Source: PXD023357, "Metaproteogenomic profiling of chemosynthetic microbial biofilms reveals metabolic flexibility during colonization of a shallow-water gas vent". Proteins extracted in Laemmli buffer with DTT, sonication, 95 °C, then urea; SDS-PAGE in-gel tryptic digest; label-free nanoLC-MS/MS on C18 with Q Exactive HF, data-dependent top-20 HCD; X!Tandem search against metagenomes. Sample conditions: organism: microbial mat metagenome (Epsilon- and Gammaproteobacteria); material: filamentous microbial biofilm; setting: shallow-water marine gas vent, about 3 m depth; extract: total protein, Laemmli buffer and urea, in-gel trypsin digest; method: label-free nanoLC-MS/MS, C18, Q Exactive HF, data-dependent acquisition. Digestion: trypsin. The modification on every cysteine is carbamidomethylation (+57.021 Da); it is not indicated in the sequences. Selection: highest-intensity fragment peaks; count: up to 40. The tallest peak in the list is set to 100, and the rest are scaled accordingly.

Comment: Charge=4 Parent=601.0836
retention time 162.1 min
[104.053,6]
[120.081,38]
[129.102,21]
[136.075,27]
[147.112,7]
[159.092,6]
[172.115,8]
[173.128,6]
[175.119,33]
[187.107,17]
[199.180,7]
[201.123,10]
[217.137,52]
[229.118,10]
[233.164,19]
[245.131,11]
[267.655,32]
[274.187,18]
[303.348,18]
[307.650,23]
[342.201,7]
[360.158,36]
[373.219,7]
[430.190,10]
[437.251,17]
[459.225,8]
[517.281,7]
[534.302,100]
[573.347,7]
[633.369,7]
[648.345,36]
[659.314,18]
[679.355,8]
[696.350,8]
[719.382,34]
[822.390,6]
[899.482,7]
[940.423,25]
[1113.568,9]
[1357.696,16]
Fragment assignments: y4 534.30; a2 217.14; y5 648.35; b3 360.16; y6 719.38; y1 175.12; y4²⁺ 267.66; Imm-Y 136.08; y2 274.19; y3 437.25; b12 1357.70; b2 245.13; int. IS 201.12; int. LD 229.12; int. ISND 430.19; b4 459.23; b12²⁺ 679.36; int. DLL 342.20; y4-NH3 517.28; Imm-M 104.05; int. IS-CO 173.13
Candidate: MLDVISNDLLKDILVANPYVR, confident, 99%
Chemical formula: C108H181N27O32S
Bonds covered: 10 of 20
Observed mass: 2400.305 Da
Order not fixed by the main ion series: M1-L2, I5-D12, I13-V15